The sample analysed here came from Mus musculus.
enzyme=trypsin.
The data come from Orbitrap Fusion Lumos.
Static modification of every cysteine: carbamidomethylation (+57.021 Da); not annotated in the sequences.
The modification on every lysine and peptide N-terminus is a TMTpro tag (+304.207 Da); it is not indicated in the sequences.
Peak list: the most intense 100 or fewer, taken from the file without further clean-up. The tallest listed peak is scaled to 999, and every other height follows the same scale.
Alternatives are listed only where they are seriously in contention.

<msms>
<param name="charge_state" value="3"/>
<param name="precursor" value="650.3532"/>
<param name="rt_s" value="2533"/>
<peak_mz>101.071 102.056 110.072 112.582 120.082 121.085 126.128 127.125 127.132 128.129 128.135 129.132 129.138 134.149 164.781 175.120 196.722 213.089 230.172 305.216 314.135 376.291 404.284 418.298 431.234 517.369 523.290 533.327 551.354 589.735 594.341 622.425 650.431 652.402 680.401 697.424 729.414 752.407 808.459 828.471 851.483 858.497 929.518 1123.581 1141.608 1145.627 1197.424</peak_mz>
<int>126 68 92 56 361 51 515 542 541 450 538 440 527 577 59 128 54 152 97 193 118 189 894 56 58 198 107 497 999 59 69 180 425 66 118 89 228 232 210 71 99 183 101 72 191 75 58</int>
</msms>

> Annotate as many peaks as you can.
mz,ion
175.12,y1 +R
431.23,y3 +QQ
729.41,y6 +ANI
828.47,y7 +V
929.52,y8 +T
1141.61,y10 +PD
418.30,b1 +L
533.33,b2 +D
680.40,b3 +F
808.46,b4 +Q
1123.58,y10-H2O
652.40,a3
314.14,int(PDT)
101.07,imm Q
120.08,imm F
305.22,cleaved tag
126.13,tag reporter
127.13,tag reporter
127.13,tag reporter
128.13,tag reporter
128.14,tag reporter
129.13,tag reporter
129.14,tag reporter
134.15,tag reporter
121.09,imm F iso1

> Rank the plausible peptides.
LDFQPDTVANIQQR (99%)
Probably mixed in: VLPDELQVSAAPPGPR [z=3] - b2 517.37, y6 594.34, y8 752.41, y9 851.48, b5 858.50